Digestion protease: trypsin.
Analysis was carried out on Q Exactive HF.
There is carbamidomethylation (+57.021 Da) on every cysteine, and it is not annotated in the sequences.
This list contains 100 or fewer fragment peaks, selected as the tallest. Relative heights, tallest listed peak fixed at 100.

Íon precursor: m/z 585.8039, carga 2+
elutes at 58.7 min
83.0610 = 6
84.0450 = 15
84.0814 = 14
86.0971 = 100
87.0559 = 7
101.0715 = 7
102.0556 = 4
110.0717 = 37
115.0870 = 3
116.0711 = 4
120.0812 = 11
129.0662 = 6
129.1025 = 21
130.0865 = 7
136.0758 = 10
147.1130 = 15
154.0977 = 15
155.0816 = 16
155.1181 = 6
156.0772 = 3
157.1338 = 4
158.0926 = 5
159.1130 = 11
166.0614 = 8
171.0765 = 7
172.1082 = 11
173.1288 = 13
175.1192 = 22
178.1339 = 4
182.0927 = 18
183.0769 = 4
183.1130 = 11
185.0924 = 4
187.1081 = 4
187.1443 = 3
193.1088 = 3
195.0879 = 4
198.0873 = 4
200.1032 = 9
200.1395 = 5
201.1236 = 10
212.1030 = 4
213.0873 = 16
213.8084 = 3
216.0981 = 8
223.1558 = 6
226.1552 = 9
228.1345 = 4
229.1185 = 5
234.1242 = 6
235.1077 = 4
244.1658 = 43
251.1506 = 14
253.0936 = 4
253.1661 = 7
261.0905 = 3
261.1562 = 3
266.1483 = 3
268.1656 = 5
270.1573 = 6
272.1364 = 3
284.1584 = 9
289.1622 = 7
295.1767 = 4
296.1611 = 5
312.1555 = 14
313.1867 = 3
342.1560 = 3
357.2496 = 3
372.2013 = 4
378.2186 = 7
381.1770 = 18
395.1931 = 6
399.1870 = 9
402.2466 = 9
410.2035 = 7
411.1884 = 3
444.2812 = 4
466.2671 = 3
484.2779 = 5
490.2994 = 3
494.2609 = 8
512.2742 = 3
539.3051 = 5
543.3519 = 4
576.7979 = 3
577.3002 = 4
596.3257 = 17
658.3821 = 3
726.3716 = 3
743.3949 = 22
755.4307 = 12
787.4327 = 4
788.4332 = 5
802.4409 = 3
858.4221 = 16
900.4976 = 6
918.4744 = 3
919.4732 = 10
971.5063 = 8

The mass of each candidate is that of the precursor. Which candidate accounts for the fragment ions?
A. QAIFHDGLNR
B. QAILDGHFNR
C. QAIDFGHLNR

Choice C, QAIDFGHLNR. Looking at matched b and y ions, we get 7 for A, 6 for B and 11 for C.

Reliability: very high, 99%
Assigned peaks:
* 84.05 = imm. Q-NH3
* 86.10 = imm. L/I
* 87.06 = imm. N
* 101.07 = a(1)
* 110.07 = imm. H
* 120.08 = imm. F
* 158.09 = y(1)-NH3
* 172.11 = a(2)
* 175.12 = y(1)
* 182.09 = b(2)-H2O
* 183.08 = b(2)-NH3
* 200.10 = b(2)
* 272.14 = y(2)-NH3
* 289.16 = y(2)
* 295.18 = b(3)-H2O
* 296.16 = b(3)-NH3
* 313.19 = b(3)
* 342.16 = internal FGH
* 372.20 = y(6) 2+
* 402.25 = y(3)
* 410.20 = b(4)-H2O
* 411.19 = b(4)-NH3
* 539.31 = y(4)
* 576.80 = parent-H2O 2+
* 577.30 = parent-H2O 2+ 13C
* 596.33 = y(5)
* 726.37 = y(6)-NH3
* 743.39 = y(6)
* 858.42 = y(7)
* 971.51 = y(8)